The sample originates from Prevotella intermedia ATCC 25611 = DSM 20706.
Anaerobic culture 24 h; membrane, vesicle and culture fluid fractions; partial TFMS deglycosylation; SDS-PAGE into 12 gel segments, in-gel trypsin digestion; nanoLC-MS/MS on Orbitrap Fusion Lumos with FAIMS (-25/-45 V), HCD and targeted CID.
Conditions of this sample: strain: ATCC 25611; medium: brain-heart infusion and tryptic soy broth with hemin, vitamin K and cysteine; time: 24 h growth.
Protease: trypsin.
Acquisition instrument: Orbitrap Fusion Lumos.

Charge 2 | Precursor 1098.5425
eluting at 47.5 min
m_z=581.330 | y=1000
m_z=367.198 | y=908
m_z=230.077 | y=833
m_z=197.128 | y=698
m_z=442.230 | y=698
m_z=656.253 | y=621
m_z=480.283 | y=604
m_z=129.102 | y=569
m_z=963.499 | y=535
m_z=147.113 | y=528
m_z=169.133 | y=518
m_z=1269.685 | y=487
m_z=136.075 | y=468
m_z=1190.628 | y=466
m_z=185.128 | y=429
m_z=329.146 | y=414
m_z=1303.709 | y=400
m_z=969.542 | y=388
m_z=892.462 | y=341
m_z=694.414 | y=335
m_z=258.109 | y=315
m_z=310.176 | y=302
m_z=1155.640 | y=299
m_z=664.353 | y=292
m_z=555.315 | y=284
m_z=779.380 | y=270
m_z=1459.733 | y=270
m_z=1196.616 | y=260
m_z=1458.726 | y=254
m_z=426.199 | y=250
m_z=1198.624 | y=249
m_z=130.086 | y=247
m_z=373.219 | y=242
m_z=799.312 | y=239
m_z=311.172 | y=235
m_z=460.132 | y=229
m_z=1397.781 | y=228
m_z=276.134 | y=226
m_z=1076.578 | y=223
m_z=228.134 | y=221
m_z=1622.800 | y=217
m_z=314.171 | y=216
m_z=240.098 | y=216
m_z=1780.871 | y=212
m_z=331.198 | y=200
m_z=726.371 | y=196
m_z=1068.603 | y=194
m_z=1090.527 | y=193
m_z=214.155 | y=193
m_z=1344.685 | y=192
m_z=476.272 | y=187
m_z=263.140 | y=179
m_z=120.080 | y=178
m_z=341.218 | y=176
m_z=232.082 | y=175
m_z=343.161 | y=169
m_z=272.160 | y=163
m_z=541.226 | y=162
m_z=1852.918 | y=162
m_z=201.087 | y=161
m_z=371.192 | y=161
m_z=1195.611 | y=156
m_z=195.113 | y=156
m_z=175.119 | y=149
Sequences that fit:
#1 [Delta:H(2)C(2)]-IADDDDQKNSVFQITLGYK [very low]
Neutral mass: 2195.070 Da
Fragment annotation: {"y1+": 147.113, "y2+": 310.176, "y3+": 367.198, "y4+": 480.283, "y5+": 581.330, "y6+": 694.414, "y8+": 969.542, "y9+": 1068.603, "y10+": 1155.640, "y11+": 1269.685, "y12+": 1397.781, "b7+": 799.312, "y1-H2O+": 129.102, "y1-NH3+": 130.086, "y16-H2O+": 1852.918, "int TLG": 272.160, "immonium F": 120.080, "immonium Y": 136.075}